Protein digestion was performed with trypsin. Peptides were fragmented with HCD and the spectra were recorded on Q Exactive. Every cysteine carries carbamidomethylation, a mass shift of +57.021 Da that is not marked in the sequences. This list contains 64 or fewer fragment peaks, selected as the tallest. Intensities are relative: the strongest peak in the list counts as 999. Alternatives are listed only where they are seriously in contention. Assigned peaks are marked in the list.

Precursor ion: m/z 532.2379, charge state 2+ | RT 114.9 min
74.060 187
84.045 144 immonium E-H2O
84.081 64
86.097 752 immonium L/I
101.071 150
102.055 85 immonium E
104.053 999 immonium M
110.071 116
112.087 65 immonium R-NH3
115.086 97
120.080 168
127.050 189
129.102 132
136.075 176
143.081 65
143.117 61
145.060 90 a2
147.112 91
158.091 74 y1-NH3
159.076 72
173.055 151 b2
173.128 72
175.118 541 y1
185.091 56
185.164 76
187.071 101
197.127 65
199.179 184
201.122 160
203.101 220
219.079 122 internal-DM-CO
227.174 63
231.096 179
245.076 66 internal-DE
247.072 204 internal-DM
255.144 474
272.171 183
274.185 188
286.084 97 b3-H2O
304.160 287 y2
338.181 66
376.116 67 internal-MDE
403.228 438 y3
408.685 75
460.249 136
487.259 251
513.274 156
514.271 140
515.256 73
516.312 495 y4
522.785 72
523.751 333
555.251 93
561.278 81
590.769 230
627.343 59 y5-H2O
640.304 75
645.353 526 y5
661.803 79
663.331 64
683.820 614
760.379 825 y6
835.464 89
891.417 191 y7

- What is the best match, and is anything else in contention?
  GDMDELVER
How sure: 99%
Close rivals: none